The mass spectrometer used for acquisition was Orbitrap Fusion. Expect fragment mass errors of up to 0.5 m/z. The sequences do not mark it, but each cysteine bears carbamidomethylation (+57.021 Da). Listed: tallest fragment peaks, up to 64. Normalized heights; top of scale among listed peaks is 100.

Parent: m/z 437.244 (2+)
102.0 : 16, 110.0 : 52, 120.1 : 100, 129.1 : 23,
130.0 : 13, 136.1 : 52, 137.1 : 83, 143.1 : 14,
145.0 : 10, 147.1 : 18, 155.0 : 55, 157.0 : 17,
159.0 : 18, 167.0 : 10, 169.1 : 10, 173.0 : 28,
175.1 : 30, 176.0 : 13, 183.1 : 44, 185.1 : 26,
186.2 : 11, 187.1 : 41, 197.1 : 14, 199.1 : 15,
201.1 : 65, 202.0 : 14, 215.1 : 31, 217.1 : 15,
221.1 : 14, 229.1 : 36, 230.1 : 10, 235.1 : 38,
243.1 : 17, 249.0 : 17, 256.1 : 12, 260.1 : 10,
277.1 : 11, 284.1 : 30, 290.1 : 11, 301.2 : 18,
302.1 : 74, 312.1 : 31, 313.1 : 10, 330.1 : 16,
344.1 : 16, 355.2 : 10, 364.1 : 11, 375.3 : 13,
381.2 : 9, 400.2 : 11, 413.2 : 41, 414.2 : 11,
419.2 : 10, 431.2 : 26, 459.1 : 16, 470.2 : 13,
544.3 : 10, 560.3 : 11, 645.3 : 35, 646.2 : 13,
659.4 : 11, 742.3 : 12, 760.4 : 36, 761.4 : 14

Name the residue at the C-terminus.
It is lysine (K).

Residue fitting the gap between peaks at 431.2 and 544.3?
The interval measures 113.1 and matches leucine or isoleucine (L/I), residue mass 113.1.

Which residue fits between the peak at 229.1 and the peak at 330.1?
The difference is 101.0, which corresponds to threonine (T), residue mass 101.0.

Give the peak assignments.
155.0 [y1] | 431.2 [y3] | 544.3 [y4] | 645.3 [y5] | 760.4 [y6] | 229.1 [b2] | 330.1 [b3] | 137.1 [y1-H2O] | 284.1 [y2-H2O] | 312.1 [b3-H2O] | 201.1 [a2] | 302.1 [y2 or a3] | 120.1 [Imm-F] | 646.2 [y5 M+1] | 761.4 [y6 M+1]

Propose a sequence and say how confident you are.
LDTLEFK(+8.01)
Reliability: confident

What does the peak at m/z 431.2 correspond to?
You are looking at y3 at m/z 431.2, which corresponds to the last 3 residues (EFK), charge 1+.

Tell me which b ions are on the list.
b2 and b3.

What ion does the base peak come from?
For m/z 120.1, the assignment is Imm-F: the immonium ion of phenylalanine.

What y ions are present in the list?
y1, y3, y4, y5 and y6.